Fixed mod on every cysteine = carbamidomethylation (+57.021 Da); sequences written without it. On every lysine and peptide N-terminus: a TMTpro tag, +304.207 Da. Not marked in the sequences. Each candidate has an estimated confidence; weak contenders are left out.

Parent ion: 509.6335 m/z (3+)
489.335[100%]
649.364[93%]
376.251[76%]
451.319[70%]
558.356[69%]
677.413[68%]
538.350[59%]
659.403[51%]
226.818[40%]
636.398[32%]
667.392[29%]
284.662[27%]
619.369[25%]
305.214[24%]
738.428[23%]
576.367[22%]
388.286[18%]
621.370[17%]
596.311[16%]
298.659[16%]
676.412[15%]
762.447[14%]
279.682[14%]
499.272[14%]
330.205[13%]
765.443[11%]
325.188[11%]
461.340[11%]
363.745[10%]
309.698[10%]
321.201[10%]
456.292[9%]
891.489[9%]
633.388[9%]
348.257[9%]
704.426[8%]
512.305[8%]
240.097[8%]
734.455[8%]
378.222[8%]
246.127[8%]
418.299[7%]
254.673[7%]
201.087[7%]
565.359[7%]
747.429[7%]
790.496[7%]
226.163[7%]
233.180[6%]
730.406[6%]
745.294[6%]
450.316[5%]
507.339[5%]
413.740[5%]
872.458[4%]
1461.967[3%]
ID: AICIEQGK [confident]
PTMs: only the fixed ones; Molecular formula: C54[13C]14H117N13[15N]4O19S; Precursor error: +0.2 ppm; Intensity explained: 44%; Cleavages seen: 7 of 7; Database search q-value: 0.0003; Stretches of unproven order: none
Annotated peaks: 226.163 y1 2+ | 254.673 y2 2+ | 305.214 intact tag | 348.257 a1 | 376.251 b1 | 451.319 y1 | 461.340 a2 | 489.335 b2 | 619.369 y3-NH3 | 621.370 a3 | 636.398 y3 | 649.364 b3 | 734.455 a4 | 747.429 y4-H2O | 762.447 b4 | 765.443 y4 | 891.489 b5
Likely co-fragmented peptide: AISTIAESK, charge 3, m/z 509.98; its peaks: 538.350 y2 | 576.367 b3 | 667.392 y3 | 677.413 b4 | 738.428 y4 | 790.496 b5

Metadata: The sample originates from Bdellovibrio bacteriovorus HD100. Sample details: strain: HD100 and K-12 MG1655; material: cell pellet; genotype: wild type; medium: Ca/HEPES buffer. Proteins were cut into peptides with trypsin. The measurements were made on Orbitrap Fusion Lumos.